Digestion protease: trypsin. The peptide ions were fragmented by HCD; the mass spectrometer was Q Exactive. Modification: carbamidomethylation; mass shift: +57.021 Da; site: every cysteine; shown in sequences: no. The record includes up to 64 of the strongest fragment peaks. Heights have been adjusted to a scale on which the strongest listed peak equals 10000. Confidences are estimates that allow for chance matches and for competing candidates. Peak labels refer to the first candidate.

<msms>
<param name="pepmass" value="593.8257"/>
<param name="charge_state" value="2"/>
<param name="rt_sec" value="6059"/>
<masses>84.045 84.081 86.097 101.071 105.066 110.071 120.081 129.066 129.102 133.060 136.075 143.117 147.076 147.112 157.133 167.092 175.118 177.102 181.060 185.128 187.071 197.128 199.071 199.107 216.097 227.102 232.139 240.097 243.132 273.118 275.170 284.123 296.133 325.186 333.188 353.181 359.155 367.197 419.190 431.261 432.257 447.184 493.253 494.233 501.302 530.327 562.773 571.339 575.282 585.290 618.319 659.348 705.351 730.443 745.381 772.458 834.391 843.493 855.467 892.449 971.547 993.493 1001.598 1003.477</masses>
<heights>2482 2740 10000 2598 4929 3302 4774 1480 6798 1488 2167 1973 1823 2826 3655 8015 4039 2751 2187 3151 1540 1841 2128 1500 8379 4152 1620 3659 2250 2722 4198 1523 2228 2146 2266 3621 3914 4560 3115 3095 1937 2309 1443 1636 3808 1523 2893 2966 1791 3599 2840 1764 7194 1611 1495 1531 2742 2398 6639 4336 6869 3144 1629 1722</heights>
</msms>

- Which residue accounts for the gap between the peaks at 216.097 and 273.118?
  The match is glycine (G): gap 57.021, residue mass 57.021.

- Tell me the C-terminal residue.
  Q, that is, glutamine.

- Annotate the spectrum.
  147.076 is y1 +Q; 275.170 is y2 +K; 431.261 is y4 +GV; 530.327 is y5 +V; 772.458 is y7 +EL; 843.493 is y8 +A; 971.547 is y10 +GA; 216.097 is b2 +SQ; 273.118 is b3 +G; 129.066 is y1-H2O; 199.071 is b2-NH3; 84.045 is imm. E-H2O; 84.081 is imm. K-NH3; 86.097 is imm. L/I; 101.071 is imm. Q

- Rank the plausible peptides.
  #1 SQGAAELVGVKQ [firm]

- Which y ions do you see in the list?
  y1, y2, y4, y5, y7, y8 and y10.

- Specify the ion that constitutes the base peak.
  m/z 86.097 represents imm. L/I, namely the immonium ion of leucine or isoleucine.

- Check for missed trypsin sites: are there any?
  1: after K11.

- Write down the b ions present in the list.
  b2 and b3.